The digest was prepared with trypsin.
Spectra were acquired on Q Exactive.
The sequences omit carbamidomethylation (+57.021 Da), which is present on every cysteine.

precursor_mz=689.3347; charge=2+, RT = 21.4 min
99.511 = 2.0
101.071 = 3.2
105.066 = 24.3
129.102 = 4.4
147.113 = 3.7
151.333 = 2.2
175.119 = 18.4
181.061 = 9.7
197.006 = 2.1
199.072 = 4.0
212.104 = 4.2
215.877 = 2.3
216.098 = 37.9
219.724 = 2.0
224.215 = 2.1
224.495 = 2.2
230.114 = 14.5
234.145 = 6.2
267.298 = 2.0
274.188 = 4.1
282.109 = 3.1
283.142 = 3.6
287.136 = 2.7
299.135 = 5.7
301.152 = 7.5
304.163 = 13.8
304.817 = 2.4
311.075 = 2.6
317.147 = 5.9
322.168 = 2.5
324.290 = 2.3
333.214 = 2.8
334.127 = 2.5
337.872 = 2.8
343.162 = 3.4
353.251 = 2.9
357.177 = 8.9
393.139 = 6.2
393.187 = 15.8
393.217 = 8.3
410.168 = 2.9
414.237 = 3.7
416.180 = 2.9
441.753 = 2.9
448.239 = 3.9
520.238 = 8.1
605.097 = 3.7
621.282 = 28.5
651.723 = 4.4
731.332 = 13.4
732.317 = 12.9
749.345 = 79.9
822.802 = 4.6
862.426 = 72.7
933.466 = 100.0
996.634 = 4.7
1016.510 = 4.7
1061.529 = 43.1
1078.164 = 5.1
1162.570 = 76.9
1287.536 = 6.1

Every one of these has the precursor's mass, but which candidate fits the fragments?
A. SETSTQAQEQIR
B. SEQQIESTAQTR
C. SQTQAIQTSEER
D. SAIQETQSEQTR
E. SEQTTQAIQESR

Answer C: SQTQAIQTSEER.

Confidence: 99%
Peak annotations: y1 = 175.12 | y2 = 304.16 | y4 = 520.24 | y5 = 621.28 | y6 = 749.35 | y7 = 862.43 | y8 = 933.47 | y9 = 1061.53 | y10 = 1162.57 | b2 = 216.10 | b3 = 317.15 | y2-NH3 = 287.14 | y3-NH3 = 416.18 | y6-H2O = 731.33 | y6-NH3 = 732.32 | b2-NH3 = 199.07 | b3-H2O = 299.14 | internal QT-H2O = 212.10 | internal QT = 230.11 | internal TQA-H2O = 283.14 | internal TQA = 301.15 | internal TQAI = 414.24 | imm. Q = 101.07